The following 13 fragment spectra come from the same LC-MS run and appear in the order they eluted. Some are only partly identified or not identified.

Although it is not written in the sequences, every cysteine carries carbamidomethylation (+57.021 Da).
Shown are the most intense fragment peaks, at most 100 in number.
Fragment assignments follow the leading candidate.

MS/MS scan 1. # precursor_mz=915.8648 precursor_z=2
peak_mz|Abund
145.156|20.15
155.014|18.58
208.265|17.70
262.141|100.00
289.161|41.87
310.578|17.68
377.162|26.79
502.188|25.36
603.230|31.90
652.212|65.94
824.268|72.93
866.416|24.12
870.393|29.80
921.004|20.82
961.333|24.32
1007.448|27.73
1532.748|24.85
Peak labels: 262.141 = y2, 824.268 = y7, 652.212 = y5, 603.230 = b5, 870.393 = b8, 1007.448 = b9, 377.162 = y3, 502.188 = b4, 961.333 = y8
Plausible peptides:
  DDDRTPGLHGDCDDDK 90%

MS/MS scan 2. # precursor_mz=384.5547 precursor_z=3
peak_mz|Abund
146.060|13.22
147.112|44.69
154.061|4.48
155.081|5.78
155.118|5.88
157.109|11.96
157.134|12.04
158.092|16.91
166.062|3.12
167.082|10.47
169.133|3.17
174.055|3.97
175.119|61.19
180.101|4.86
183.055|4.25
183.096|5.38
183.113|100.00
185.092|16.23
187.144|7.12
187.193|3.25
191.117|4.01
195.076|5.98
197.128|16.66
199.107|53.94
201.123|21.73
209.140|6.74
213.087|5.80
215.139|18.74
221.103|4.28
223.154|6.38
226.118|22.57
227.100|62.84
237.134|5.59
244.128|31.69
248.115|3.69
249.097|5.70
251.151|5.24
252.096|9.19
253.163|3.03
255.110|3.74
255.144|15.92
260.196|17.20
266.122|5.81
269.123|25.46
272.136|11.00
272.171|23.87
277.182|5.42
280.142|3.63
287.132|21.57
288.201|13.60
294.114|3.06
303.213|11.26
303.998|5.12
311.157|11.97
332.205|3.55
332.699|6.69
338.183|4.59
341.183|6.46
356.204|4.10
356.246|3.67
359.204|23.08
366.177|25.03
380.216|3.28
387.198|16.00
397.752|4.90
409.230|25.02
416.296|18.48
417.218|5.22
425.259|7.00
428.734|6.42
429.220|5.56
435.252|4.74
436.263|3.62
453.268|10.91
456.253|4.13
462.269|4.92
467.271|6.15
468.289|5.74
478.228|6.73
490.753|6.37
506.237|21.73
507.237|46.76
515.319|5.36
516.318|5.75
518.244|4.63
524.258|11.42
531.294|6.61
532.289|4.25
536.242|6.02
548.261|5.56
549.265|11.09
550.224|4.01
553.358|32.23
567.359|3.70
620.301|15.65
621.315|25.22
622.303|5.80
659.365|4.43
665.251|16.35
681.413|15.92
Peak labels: 147.112 = y1, 553.358 = y4, 201.123 = a2, 416.296 = y3, 681.413 = y5, 303.213 = y2, 453.268 = y7-H2O 2+, 332.699 = y5-NH3 2+, 277.182 = y4 2+, 462.269 = y7 2+, 397.752 = y6 2+
Plausible peptides:
  EVELQHIRK 85%

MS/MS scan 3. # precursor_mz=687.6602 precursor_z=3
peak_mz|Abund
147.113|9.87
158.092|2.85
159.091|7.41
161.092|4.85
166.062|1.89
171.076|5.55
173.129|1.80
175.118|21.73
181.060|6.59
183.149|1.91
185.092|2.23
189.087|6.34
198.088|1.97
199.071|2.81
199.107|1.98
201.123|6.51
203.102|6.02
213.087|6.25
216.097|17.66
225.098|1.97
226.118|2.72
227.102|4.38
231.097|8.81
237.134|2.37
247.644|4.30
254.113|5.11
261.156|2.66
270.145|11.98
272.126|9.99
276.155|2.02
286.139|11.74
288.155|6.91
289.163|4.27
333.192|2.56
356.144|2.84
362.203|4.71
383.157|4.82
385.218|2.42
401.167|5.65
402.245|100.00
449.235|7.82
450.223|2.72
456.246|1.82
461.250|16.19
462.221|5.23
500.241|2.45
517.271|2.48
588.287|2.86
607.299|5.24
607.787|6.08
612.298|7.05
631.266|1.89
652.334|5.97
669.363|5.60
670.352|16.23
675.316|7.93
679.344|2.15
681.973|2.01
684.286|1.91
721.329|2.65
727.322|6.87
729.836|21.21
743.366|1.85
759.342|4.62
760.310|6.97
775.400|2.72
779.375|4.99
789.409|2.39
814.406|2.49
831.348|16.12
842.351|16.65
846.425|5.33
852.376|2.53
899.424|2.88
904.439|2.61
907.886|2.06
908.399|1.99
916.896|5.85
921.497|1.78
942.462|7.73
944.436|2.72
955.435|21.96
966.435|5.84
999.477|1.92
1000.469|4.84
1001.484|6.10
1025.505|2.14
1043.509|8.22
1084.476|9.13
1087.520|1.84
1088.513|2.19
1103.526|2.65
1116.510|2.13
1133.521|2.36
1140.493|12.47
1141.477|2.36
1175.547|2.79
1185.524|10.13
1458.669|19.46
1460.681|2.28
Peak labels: 729.836 = y13 2+, 1458.669 = y13, 216.097 = b2, 147.113 = y1, 607.787 = y11-H2O 2+, 203.102 = y3 2+, 846.425 = y8, 462.221 = y4, 779.375 = y14 2+, 199.071 = b2-NH3, 775.400 = y7, 721.329 = y13-NH3 2+, 1103.526 = y10, 276.155 = y2, 198.088 = b2-H2O
Plausible peptides:
  SQSSIVPEEEQAANKGEEK with an M+1 precursor 85%

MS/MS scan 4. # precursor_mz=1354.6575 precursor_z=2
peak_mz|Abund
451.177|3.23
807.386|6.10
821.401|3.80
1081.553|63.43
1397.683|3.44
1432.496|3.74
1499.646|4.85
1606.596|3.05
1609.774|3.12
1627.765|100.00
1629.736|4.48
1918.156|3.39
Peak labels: 1627.765 = b14, 1081.553 = y9
Plausible peptides:
  GFAYVQFEDVRDAEDALHNLDRK 60%

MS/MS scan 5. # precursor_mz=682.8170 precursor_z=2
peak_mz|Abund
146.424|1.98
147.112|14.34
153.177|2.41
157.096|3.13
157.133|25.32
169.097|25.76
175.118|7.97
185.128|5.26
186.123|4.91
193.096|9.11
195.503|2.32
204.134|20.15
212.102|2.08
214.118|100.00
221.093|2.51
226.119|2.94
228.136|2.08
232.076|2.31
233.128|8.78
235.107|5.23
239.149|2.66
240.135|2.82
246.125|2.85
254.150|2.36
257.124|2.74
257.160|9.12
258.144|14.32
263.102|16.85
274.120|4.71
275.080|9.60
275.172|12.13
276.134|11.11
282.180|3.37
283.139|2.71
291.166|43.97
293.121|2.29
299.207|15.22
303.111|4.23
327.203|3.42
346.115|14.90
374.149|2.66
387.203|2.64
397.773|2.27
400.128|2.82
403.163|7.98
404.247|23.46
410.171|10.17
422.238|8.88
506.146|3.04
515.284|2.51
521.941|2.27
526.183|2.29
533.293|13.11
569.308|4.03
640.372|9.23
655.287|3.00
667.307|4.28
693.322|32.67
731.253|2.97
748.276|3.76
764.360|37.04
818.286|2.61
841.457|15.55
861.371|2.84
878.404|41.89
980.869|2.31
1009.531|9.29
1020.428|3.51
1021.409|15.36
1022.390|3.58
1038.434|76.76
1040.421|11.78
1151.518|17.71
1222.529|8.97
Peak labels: 214.118 = b3, 1038.434 = y9, 291.166 = y3, 878.404 = y8, 764.360 = y7, 693.322 = y6, 157.133 = internal-AL-CO, 404.247 = y4, 204.134 = y2, 1151.518 = y10, 1021.409 = y9-NH3, 299.207 = a4, 346.115 = internal-CNA, 147.112 = y1, 258.144 = internal-LSG, 533.293 = y5, 275.080 = internal-CN, 403.163 = internal-CEL, 185.128 = internal-AL, 186.123 = a3, 274.120 = internal-LC, 1020.428 = y9-H2O, 327.203 = b4, 506.146 = internal-CNAC, 655.287 = b7-NH3, 246.125 = internal-LC-CO, 861.371 = y8-NH3, 240.135 = internal-LSG-H2O, 515.284 = y5-H2O, 232.076 = internal-AC
Plausible peptides:
  AAALCNACELSGK 99%

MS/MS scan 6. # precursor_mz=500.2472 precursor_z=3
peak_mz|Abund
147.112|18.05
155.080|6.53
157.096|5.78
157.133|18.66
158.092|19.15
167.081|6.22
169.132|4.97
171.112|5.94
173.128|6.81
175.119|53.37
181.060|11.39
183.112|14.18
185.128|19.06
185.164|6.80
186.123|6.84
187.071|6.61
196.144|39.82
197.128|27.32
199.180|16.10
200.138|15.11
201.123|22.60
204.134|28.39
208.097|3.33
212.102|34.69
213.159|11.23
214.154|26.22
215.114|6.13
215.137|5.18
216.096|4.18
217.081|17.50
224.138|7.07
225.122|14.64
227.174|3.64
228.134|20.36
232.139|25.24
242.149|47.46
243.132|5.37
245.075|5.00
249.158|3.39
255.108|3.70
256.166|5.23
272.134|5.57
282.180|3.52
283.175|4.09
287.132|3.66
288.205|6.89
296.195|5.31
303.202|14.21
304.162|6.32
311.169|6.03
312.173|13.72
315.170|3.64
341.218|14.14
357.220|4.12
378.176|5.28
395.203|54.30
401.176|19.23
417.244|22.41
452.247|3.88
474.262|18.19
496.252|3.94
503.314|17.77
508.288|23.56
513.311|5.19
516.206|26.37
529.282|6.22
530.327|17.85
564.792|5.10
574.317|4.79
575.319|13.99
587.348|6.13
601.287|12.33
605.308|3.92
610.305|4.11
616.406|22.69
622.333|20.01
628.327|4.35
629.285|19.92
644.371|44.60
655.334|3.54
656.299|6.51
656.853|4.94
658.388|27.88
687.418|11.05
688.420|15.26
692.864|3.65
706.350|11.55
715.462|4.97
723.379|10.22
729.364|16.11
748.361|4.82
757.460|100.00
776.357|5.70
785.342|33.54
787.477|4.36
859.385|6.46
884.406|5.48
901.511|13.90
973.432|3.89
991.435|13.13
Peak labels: 395.203 = y3, 175.119 = y1, 516.206 = b4, 232.139 = y2, 508.288 = y4, 622.333 = y5, 629.285 = b5, 401.176 = internal-EDR, 158.092 = y1-NH3, 217.081 = a2, 991.435 = b8, 706.350 = y6-NH3, 723.379 = y6, 859.385 = b7-H2O, 215.114 = y2-NH3, 776.357 = b6, 378.176 = y3-NH3, 245.075 = b2, 748.361 = a6, 605.308 = y5-NH3, 973.432 = b8-H2O
Plausible peptides:
  DEDRIFTNLYGR 99%

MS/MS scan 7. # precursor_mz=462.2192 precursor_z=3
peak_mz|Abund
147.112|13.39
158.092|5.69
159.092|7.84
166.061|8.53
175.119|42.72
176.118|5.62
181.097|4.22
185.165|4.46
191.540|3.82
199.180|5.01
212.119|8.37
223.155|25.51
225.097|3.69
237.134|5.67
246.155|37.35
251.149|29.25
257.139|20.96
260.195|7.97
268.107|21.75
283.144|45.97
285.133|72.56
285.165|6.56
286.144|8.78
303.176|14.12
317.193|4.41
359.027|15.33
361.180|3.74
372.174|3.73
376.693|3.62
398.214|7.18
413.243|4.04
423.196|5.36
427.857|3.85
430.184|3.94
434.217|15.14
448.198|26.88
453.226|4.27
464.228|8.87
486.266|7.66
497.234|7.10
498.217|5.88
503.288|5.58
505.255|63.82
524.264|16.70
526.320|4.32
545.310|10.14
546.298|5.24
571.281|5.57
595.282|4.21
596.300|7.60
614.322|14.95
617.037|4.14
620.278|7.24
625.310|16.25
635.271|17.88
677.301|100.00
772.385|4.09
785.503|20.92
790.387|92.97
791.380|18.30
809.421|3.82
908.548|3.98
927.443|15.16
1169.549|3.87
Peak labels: 677.301 = y6, 790.387 = y7, 285.133 = internal-FH, 505.255 = y4, 283.144 = a2, 175.119 = y1, 251.149 = internal-HL, 448.198 = internal-YFH, 223.155 = internal-HL-CO, 257.139 = internal-FH-CO, 927.443 = y8, 434.217 = y3, 303.176 = y2, 464.228 = y8 2+, 620.278 = y5, 285.165 = y2-H2O, 158.092 = y1-NH3, 423.196 = internal-HLGD, 772.385 = y7-H2O
Plausible peptides:
  FYFHLGDAMQR 99%

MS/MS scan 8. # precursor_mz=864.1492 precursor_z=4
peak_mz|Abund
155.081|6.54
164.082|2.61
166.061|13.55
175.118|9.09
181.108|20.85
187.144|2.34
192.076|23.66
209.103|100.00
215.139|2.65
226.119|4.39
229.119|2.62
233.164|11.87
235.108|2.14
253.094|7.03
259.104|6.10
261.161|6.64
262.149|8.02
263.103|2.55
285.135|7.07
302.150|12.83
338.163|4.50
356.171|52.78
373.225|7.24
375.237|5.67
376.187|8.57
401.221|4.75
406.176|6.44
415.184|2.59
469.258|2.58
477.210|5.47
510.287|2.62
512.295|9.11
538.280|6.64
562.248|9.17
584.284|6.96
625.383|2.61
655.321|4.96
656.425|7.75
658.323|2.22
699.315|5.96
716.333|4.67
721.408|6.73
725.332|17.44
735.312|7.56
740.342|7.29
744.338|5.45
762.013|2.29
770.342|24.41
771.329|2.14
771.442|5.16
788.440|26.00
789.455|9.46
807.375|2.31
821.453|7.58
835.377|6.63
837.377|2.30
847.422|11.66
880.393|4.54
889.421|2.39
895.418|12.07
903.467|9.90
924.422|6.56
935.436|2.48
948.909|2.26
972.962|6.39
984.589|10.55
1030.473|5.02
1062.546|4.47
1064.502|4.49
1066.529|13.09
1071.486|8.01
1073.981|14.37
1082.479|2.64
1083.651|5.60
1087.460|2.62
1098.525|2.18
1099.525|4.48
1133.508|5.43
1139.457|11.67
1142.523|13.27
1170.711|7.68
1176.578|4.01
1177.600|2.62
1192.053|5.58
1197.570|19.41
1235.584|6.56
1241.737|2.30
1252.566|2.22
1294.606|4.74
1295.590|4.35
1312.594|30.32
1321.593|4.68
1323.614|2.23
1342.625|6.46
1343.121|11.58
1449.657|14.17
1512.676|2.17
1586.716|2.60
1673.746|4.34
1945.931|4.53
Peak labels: 209.103 = b2, 356.171 = b3, 1312.594 = y10, 788.440 = y6, 770.342 = b7, 181.108 = a2, 1197.570 = y9, 725.332 = y11 2+, 1073.981 = y18 2+, 1449.657 = y11, 1142.523 = y19 2+, 1066.529 = y8, 302.150 = internal-PGF, 895.418 = y23 3+, 233.164 = internal-FL-CO, 1343.121 = y23 2+ M+1, 903.467 = y7, 512.295 = y4, 175.118 = y1, 376.187 = internal-FLD, 262.149 = y2, 1071.486 = b10, 285.135 = internal-HF, 253.094 = internal-HD, 584.284 = b5, 261.161 = internal-FL, 538.280 = internal-PGFVH, 924.422 = b9, 155.081 = internal-PG, 1342.625 = y23 2+, 972.962 = y16 2+, 375.237 = y3, 1192.053 = y20 2+, 1133.508 = y19-H2O 2+, 1030.473 = y17 2+, 655.321 = b6, 401.221 = internal-PGFV, 1294.606 = y10-H2O, 716.333 = y18 3+, 338.163 = b3-H2O, 1295.590 = y10-NH3, 1673.746 = y13, 215.139 = internal-TI, 1082.479 = y28 3+, 229.119 = internal-LD, 625.383 = y5, 1586.716 = y12, 415.184 = internal-LDAD, 469.258 = b4, 935.436 = y15-H2O 2+, 187.144 = internal-TI-CO, 837.377 = y13 2+, 762.013 = y19 3+
Plausible peptides:
  AHFLDADPGFVHSDGTISHHDMYDYLHLSR 99%

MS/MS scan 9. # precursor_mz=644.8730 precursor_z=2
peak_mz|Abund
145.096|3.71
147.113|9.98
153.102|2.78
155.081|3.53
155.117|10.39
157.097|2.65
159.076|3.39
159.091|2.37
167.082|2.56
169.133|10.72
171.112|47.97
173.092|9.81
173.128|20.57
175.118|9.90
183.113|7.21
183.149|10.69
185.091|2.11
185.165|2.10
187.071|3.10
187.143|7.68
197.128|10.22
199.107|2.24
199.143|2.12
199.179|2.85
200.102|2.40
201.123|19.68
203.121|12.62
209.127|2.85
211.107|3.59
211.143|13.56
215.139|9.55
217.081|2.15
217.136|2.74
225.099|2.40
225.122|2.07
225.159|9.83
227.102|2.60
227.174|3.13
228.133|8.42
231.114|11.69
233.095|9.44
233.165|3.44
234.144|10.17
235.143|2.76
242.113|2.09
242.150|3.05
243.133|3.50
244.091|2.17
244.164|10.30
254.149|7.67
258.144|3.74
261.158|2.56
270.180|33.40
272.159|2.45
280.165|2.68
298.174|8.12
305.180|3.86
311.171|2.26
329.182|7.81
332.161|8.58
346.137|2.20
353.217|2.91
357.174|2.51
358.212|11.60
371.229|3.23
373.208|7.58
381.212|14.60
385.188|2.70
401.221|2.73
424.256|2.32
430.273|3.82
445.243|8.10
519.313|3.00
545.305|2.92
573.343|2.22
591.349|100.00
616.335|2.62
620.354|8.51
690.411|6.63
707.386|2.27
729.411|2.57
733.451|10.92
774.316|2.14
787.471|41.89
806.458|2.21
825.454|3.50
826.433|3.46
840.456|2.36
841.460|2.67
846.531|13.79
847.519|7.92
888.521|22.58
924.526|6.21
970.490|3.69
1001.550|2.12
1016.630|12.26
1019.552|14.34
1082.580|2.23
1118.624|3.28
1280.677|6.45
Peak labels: 591.349 = y5, 171.112 = b2, 787.471 = y7, 270.180 = b3, 888.521 = y8, 381.212 = y3, 1019.552 = y9, 358.212 = internal-PLF, 234.144 = y2, 147.113 = y1, 332.161 = internal-VMT, 298.174 = internal-TPV, 445.243 = internal-PLFS, 690.411 = y6, 1118.624 = y10, 153.102 = b2-H2O, 401.221 = b4, 280.165 = internal-TPV-H2O, 573.343 = y5-H2O, 1001.550 = y9-H2O
Plausible peptides:
  AVVMTPVPLFSK 99%

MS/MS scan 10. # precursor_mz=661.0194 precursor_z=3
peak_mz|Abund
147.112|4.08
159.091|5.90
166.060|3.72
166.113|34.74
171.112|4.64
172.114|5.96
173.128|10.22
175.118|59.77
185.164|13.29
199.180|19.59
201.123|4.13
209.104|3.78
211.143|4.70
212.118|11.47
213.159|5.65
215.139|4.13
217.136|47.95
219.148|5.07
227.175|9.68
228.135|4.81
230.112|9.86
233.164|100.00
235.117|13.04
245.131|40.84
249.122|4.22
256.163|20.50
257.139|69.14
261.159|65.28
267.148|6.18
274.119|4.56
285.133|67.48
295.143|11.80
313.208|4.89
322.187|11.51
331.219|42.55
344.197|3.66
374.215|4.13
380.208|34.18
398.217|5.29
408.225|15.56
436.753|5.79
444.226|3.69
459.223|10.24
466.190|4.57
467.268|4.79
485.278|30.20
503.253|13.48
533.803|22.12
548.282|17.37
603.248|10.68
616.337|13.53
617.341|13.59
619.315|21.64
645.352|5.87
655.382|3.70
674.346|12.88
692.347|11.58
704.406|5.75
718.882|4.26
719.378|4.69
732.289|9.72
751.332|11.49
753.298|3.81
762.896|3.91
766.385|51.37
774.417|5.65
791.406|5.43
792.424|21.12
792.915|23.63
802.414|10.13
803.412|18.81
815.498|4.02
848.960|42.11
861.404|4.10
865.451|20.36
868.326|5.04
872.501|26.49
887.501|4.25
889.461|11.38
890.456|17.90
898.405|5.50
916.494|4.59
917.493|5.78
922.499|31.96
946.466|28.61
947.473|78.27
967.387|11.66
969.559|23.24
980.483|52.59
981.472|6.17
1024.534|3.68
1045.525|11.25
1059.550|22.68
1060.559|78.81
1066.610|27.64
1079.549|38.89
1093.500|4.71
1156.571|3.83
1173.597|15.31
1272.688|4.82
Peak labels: 257.139 = a2, 285.133 = b2, 175.118 = y1, 331.219 = y2, 848.960 = y13 2+, 166.113 = y2 2+, 380.208 = b3-H2O, 922.499 = y14 2+, 792.424 = y12 2+, 408.225 = internal-FIF, 1173.597 = y9-NH3, 674.346 = b5-H2O, 692.347 = b5, 645.352 = y10 2+, 398.217 = b3, 313.208 = y2-H2O, 467.268 = y7 2+, 719.378 = y11 2+ M+1, 916.494 = y7-NH3, 718.882 = y11 2+, 655.382 = y5-NH3
Plausible peptides:
  HFIFFVQEFNLIDRR 99%

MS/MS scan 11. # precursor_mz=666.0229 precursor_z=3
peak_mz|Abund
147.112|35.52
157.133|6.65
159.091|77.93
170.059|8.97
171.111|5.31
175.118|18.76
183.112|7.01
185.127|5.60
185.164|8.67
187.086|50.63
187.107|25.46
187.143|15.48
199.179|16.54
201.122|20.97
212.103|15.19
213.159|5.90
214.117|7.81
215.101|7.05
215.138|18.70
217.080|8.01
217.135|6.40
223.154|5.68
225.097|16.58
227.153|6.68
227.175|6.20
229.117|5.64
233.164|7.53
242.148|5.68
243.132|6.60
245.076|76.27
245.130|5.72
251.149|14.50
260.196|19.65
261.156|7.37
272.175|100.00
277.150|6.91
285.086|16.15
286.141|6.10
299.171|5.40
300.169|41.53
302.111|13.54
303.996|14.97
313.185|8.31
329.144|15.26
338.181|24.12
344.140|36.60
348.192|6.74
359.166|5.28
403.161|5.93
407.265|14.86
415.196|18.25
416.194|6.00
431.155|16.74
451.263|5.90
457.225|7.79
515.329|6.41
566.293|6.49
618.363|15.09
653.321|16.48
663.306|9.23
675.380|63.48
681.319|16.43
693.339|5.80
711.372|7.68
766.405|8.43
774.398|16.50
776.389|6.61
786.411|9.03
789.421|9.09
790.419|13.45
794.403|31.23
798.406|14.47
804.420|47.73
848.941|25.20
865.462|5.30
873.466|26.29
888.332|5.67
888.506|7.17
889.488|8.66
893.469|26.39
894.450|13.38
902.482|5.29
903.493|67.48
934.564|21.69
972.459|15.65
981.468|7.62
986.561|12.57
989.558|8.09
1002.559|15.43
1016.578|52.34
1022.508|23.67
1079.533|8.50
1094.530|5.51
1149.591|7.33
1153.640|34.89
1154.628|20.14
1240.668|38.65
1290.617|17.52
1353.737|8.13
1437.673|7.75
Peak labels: 272.175 = a2, 159.091 = imm. W, 903.493 = y8, 675.380 = y6, 1016.578 = y9, 804.420 = y7, 300.169 = b2, 1240.668 = y11, 147.112 = y1, 1153.640 = y10, 848.941 = y15 2+, 338.181 = internal-LSH, 260.196 = y2, 415.196 = b3, 431.155 = internal-WDE, 618.363 = y5, 407.265 = y3, 786.411 = y7-H2O, 1353.737 = y12, 457.225 = internal-DEVL, 261.156 = y4 2+, 286.141 = internal-VEG, 416.194 = internal-GPNF, 451.263 = internal-LSHL
Plausible peptides:
  LWDEVLSHLVEGPNFLK 99%

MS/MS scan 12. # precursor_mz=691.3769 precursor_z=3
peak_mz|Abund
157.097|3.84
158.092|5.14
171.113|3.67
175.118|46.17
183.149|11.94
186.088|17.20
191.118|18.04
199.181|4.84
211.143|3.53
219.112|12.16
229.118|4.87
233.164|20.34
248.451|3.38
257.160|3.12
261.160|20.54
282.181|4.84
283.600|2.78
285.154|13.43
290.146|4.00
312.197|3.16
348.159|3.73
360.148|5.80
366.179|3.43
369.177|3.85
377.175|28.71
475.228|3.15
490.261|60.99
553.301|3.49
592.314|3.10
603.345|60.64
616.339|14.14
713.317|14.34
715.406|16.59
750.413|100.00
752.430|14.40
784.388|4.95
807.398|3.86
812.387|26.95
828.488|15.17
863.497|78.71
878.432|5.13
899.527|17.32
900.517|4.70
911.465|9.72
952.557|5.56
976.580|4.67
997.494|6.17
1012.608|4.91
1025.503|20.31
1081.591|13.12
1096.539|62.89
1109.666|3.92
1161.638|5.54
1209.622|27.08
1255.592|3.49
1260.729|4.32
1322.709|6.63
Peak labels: 750.413 = y6, 863.497 = y7, 1096.539 = b10, 490.261 = y4, 603.345 = y5, 175.118 = y1, 377.175 = y3, 1209.622 = b11, 812.387 = b7, 261.160 = internal-LF, 233.164 = internal-LF-CO, 1025.503 = b9, 191.118 = a2, 186.088 = internal-NA, 713.317 = b6, 285.154 = internal-VNA, 219.112 = b2, 911.465 = b8, 1322.709 = b12, 360.148 = y3-NH3, 158.092 = y1-NH3, 229.118 = internal-EV, 976.580 = y8, 1260.729 = y11, 290.146 = y2, 366.179 = internal-VEH
Plausible peptides:
  FAEVEHVVNAILFLLSDR 99%

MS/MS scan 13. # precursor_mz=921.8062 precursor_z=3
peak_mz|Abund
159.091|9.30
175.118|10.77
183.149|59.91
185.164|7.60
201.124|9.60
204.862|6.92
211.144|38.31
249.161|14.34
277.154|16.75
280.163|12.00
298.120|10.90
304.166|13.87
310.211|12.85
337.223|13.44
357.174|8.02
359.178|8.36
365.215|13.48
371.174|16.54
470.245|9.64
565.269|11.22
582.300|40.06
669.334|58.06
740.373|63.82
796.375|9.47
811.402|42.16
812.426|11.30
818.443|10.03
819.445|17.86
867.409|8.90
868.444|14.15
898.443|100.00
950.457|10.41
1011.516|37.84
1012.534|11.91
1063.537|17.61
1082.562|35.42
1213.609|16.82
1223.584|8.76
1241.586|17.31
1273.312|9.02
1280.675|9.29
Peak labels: 898.443 = y8, 740.373 = y6, 183.149 = internal-PI-CO, 669.334 = y5, 811.402 = y7, 582.300 = y4, 211.144 = internal-PI, 1011.516 = y9, 1082.562 = y10, 1063.537 = b9-H2O, 1241.586 = b10, 1213.609 = y11, 277.154 = b2, 371.174 = internal-ICP, 249.161 = a2, 310.211 = internal-PIV, 565.269 = y4-NH3, 175.118 = y1, 950.457 = b8-H2O, 470.245 = internal-CPIV, 201.124 = internal-LS, 796.375 = b6, 867.409 = b7, 1223.584 = b10-H2O, 357.174 = internal-DQL
Plausible peptides:
  YLYDQLATICPIVMALSAASPFYR 99%

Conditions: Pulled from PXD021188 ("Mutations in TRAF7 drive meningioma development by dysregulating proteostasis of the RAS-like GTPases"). The sample was taken from Homo sapiens. Tryptic digests of meningeal cells; about 3 µg peptides on an Ultimate 3000 RSLCnano with in-house C18 column and 140 min gradient, coupled to a Q Exactive HF; data-dependent top-16 acquisition, positive mode, HCD. Sample conditions: material: primary meningeal cells; extract: tryptic digest, total proteome. Peptides were produced with trypsin as the protease. Instrument used: Q Exactive HF.